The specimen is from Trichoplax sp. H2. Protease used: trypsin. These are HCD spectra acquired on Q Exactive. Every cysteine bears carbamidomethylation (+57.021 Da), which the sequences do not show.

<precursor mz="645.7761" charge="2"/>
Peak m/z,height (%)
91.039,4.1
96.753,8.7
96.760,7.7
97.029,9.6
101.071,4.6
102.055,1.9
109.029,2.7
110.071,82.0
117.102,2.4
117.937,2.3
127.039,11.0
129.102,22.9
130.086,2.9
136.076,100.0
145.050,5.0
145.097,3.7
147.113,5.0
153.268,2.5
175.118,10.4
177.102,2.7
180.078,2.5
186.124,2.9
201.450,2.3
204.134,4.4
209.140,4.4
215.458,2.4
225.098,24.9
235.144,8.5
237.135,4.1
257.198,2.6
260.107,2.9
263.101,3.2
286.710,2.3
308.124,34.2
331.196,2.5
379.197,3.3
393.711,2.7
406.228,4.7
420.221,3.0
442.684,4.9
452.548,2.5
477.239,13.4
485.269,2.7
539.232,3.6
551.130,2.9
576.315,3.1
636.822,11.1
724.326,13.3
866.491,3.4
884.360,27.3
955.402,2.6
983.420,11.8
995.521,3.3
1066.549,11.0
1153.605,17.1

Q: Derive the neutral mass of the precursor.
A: A neutral mass of 1289.538 Da follows from (m/z − 1.00728) × 2.

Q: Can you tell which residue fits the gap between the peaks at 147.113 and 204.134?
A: Spacing 57.021 -> glycine (G), residue mass 57.021.

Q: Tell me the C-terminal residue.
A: Lysine, i.e. K.

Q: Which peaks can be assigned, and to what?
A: 147.113 (y1 +K) | 204.134 (y2 +G) | 406.228 (y4 +TT) | 724.326 (y7 +CGT) | 884.360 (y8 +C) | 442.684 (y8^2) | 983.420 (y9 +V) | 308.124 (b3 +SGY) | 129.102 (y1-H2O) | 130.086 (y1-NH3) | 186.124 (y2-H2O) | 136.076 (immonium Y)

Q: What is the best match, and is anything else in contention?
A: SGYVCCGTTTGK
Confidence in the match: 99%